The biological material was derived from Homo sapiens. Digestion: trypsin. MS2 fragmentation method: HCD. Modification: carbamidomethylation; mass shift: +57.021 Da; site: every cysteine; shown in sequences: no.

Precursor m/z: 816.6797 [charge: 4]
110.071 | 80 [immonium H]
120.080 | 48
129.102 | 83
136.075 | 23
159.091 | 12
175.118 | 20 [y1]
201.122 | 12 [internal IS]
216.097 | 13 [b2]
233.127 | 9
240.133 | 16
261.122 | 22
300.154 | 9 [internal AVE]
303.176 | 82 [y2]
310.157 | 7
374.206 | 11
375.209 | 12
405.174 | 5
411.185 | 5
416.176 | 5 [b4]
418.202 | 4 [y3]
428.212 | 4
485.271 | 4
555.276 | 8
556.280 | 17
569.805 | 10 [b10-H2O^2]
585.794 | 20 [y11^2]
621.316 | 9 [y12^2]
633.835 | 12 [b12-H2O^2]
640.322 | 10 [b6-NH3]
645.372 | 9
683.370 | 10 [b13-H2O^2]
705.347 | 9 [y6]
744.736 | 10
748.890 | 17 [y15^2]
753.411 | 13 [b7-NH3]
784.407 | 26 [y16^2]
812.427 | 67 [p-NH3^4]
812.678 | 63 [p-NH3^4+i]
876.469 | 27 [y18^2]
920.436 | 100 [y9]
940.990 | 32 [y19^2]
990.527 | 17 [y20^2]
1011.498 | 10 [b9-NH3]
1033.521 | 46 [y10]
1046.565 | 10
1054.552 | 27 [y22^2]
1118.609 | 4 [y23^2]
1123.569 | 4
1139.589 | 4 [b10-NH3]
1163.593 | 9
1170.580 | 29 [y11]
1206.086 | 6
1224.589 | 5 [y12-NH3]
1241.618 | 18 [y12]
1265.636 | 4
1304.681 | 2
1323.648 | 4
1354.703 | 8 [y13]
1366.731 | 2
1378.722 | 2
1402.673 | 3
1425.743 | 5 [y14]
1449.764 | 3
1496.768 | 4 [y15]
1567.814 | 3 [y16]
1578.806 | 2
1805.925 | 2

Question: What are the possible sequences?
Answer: QSAEKLIEEKGAVEALAAALAHISGATSVDQR [firm, 99%]

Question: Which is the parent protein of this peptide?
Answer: Nucleolar RNA helicase 2 (DDX21, Q9NR30), residues 596 to 627.

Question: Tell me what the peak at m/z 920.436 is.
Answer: Identity of m/z 920.436: y9 - the last 9 residues (SGATSVDQR), charge 1+.

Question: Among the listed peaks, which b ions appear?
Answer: b2 and b4.

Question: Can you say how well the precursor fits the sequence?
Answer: By calculation the m/z is 816.6862, which means an error of -8.0 ppm.